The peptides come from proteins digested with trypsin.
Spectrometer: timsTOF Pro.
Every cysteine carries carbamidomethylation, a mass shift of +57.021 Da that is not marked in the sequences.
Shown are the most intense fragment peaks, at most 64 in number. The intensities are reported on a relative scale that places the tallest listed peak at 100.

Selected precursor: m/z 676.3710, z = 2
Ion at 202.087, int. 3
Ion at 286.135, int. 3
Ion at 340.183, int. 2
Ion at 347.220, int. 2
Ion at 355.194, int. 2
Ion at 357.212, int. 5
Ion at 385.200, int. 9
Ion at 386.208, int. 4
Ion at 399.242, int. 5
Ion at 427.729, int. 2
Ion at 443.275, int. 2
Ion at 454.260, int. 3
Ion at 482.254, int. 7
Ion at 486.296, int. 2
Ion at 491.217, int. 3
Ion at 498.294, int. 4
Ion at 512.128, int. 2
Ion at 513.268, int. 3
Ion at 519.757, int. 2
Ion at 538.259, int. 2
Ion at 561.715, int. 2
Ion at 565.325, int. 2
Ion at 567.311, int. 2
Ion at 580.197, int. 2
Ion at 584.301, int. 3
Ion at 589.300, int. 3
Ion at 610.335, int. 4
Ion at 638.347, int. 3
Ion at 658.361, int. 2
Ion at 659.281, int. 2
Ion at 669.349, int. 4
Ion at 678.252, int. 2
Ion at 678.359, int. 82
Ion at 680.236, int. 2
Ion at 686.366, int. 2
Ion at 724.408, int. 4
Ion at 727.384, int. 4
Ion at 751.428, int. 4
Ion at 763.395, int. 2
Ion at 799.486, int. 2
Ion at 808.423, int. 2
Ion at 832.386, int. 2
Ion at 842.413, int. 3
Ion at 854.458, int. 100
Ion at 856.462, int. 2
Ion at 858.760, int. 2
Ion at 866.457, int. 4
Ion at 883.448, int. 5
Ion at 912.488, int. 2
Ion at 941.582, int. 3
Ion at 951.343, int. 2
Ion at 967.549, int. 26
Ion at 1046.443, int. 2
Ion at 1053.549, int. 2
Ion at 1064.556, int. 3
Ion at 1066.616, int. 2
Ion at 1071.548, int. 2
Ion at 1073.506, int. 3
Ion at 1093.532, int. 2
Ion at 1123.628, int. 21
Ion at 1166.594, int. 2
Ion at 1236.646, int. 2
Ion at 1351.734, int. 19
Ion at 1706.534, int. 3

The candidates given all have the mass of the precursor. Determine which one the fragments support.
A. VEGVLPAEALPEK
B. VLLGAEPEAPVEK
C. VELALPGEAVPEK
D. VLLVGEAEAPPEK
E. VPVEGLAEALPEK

A (VEGVLPAEALPEK). For the b and y ions, the match counts are 10 for A, 0 for B, 1 for C, 0 for D and 4 for E.

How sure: very high
Labelled peaks: y4 = 486.296 | y6 = 686.366 | y8 = 854.458 | y8++ = 427.729 | y9 = 967.549 | y10 = 1066.616 | y11 = 1123.628 | b3 = 286.135 | b4 = 385.200 | b5 = 498.294 | b9 = 866.457 | y3-H2O = 355.194 | y6-NH3 = 669.349 | a4 = 357.212 | precursor = 1351.734 | int. LPE = 340.183